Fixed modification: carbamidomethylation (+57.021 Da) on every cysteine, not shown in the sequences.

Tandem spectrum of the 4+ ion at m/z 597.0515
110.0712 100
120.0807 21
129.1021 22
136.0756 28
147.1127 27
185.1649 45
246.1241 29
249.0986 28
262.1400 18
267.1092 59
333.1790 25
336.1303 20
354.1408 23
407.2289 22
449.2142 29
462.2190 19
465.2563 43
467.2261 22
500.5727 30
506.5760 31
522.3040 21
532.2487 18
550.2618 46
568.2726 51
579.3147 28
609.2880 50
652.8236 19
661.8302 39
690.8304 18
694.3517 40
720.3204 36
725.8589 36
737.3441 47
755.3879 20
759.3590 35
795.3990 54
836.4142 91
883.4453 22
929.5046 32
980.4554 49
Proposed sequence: EHSITPVSRPAM[Oxidation]QVVQFEADK
Conf.: 99%
Mods: oxidation on M12 | Molecular formula: C103H165N29O34S | Precursor error: -1.1 ppm | Matched intensity: 59% | Bonds covered: 13 of 20 | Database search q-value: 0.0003 | Residues whose order the peaks leave open: E1-H2, P6-M12
Identified fragments: immonium H = 110.0712; immonium F = 120.0807; y1-H2O = 129.1021; y1 = 147.1127; b2-H2O = 249.0986; y2 = 262.1400; b2 = 267.1092; y3 = 333.1790; b3-H2O = 336.1303; b3 = 354.1408; b4-H2O = 449.2142; y4 = 462.2190; b4 = 467.2261; b5-H2O = 550.2618; b5 = 568.2726; y5 = 609.2880; b12-H2O++ = 652.8236; b12++ = 661.8302; y6-NH3 = 720.3204; b13++ = 725.8589; y6 = 737.3441; y7 = 836.4142

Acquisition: Source species: Dehalobacter restrictus. Protein digestion was performed with trypsin. Precursors were fragmented using HCD; instrument: Orbitrap Exploris 480.